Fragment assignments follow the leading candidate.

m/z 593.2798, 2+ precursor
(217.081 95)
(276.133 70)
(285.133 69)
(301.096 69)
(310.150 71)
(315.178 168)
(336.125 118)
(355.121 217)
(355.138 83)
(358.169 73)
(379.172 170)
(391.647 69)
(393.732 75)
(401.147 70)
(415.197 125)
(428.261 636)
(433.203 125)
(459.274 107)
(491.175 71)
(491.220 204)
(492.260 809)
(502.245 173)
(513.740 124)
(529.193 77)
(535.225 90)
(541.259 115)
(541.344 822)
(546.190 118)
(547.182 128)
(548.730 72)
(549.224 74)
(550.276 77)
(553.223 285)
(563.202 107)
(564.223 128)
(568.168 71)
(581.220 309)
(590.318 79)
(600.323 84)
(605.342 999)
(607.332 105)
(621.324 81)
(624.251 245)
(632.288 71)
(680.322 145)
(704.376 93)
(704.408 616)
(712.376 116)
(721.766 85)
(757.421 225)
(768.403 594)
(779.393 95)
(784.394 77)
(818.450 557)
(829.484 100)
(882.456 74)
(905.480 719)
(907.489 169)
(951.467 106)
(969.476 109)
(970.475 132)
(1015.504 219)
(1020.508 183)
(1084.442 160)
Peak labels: 379.172 y3 +M(+15.99)GR | 492.260 y4 +I | 605.342 y5 +L | 768.403 y6 +Y | 882.456 y7 +N | 969.476 y8 +S | 217.081 b2 +TD | 581.220 b5 +SNY | 315.178 y3-64 | 428.261 y4-64 | 541.344 y5-64 | 704.408 y6-64 | 818.450 y7-64 | 905.480 y8-64 | 951.467 y8-18 | 1020.508 y9-64 | 563.202 b5-18 | 553.223 a5 | 970.475 y8 M+1
Candidate: TDSNYLIM(+15.99)GR
Match probability: 99%
Not ruled out: -
Chemical formula: C49H80N14O18S | Precursor mass error: -3.8 ppm | Backbone bonds with an ion: 6 of 9 | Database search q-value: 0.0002

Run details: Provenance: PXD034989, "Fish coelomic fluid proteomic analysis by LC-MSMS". Digested with trypsin. Recorded on timsTOF Pro.